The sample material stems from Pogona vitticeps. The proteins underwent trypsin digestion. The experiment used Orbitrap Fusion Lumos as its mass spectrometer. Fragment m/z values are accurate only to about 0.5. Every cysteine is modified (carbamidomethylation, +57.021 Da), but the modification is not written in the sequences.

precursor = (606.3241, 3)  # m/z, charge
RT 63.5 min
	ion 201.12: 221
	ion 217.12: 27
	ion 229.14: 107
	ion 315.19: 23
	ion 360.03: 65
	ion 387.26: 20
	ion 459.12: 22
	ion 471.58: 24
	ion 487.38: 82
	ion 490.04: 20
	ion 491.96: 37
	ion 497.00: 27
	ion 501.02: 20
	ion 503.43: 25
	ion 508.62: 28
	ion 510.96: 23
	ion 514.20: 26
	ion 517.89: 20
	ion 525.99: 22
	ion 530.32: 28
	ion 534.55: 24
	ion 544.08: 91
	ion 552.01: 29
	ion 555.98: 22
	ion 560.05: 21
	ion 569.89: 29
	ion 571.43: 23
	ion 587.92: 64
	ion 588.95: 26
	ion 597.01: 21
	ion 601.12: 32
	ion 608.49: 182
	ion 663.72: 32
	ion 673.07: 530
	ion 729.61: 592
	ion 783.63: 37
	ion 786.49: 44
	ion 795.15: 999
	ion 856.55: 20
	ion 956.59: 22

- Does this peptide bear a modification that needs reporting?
  No, nothing to report.

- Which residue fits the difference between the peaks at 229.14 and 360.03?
  A difference of 130.89 is observed; it matches methionine (M), residue mass 131.04.

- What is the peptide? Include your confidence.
  1. DIMLEELSLLSNRGAR - 99%

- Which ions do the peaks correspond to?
  y14^2+ 795.15 | y13^2+ 729.61 | y12^2+ 673.07 | a2 201.12 | y11^2+ 608.49 | b2 229.14 | y10^2+ 544.08 | y9^2+ 487.38 | b3 360.03 | y7^2+ 387.26